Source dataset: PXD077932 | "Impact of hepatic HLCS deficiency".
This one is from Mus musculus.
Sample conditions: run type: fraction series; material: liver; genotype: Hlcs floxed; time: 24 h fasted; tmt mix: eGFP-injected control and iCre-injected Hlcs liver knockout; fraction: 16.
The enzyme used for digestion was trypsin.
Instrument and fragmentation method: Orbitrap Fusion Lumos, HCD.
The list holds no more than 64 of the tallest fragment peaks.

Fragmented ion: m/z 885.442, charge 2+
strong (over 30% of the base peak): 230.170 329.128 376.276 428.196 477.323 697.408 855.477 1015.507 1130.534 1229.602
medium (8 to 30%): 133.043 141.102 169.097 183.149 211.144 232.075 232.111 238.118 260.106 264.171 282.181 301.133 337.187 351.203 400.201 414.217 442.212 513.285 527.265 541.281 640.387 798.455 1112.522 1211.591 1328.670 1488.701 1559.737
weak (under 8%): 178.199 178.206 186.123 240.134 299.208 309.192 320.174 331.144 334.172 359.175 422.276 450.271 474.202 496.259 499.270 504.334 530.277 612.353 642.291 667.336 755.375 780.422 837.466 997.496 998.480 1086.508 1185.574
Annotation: y1 +K[TMT6plex] at 376.276; y2 +T at 477.323; y3 +Y at 640.387; y4 +G at 697.408; y5 +T at 798.455; y6 +G at 855.477; y7 +C[Carbamidomethyl] at 1015.507; y8 +D at 1130.534; y9 +V at 1229.602; y10 +V at 1328.670; y11 +C[Carbamidomethyl] at 1488.701; y12 +A at 1559.737; b2 +LP at 211.144; b3 +A at 282.181; b4 +C[Carbamidomethyl] at 442.212; b5 +V at 541.281; b7 +VD at 755.375; y6-H2O at 837.466; y7-H2O at 997.496; y7-NH3 at 998.480; y8-H2O at 1112.522; y9-H2O at 1211.591; b3-H2O at 264.171; a2 at 183.149; a4 at 414.217; a5 at 513.285; internal PA-CO at 141.102; internal PA at 169.097; internal AC[Carbamidomethyl] at 232.075; internal C[Carbamidomethyl]V-CO at 232.111; internal C[Carbamidomethyl]V at 260.106; internal PAC[Carbamidomethyl] at 329.128; internal AC[Carbamidomethyl]V at 331.144; internal C[Carbamidomethyl]VV at 359.175; internal PAC[Carbamidomethyl]V at 428.196; internal C[Carbamidomethyl]VVD at 474.202; internal PAC[Carbamidomethyl]VV at 527.265; internal PAC[Carbamidomethyl]VVD at 642.291; imm C(cam) at 133.043; cleaved tag at 230.170
Rank 1: LPAC[Carbamidomethyl]VVDC[Carbamidomethyl]GTGYTK[TMT6plex]
Reliability: firm
Chemical formula: C73[13C]4H125N18[15N]O24S2 | Monoisotopic mass: 1768.8691 Da | Matched intensity: 85% | Cleavages seen: 12 of 13 | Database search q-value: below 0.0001 | Species: Mus musculus | Neutral mass: 1768.869 Da